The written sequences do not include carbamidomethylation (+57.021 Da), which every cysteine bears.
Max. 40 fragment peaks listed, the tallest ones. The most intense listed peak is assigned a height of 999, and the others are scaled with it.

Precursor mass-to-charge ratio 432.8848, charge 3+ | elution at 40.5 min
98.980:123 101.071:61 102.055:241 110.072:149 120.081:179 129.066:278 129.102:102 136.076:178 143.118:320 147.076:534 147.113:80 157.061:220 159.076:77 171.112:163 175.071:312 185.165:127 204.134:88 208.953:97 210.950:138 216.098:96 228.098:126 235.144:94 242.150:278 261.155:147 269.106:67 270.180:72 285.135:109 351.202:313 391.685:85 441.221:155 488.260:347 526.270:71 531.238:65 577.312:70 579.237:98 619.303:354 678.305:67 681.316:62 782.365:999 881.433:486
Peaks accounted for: 147.113: y1 +K, 204.134: y2 +G, 351.202: y3 +F, 488.260: y4 +H, 619.303: y5 +M, 782.365: y6 +Y, 391.685: y6²⁺, 881.433: y7 +V, 441.221: y7²⁺, 526.270: y9²⁺ +GL, 175.071: b2 +SS, 129.102: y1-H2O, 157.061: b2-H2O, 228.098: b3-H2O, 147.076: a2, 101.071: internal AG-CO, 129.066: internal AG, 143.118: internal GL-CO, 159.076: internal SA, 171.112: internal GL, 216.098: internal SAG, 242.150: internal AGL, 269.106: internal MH, 270.180: internal GLV, 285.135: internal HF, 531.238: internal VYMH, 579.237: internal YMHF, 110.072: immonium H, 120.081: immonium F, 136.076: immonium Y
Assignment: SSAGLVYMHFGK (0.99)
Chemical formula: C59H89N15O16S | Calculated mass: 1295.6332 Da | Mass error: -0.5 ppm | Bonds covered: 9 of 11 | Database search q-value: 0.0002 | From protein: MYG1 protein (SMACR_06284, A0A8S9A3L3) | Position in protein: 96-107 | Neutral mass: 1295.633 Da | Peptide ends: one end was not made by the enzyme

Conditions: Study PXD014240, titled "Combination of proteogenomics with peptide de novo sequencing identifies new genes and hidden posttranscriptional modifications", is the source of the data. Species sampled: Sordaria macrospora. Recorded for this sample: strain: R19027 (wild type); genotype: wild type; genome: PRJNA391581; material: mycelium; time: 7 days; medium: BMM liquid medium; method: trypsin digestion, pH 8. The proteins underwent trypsin digestion.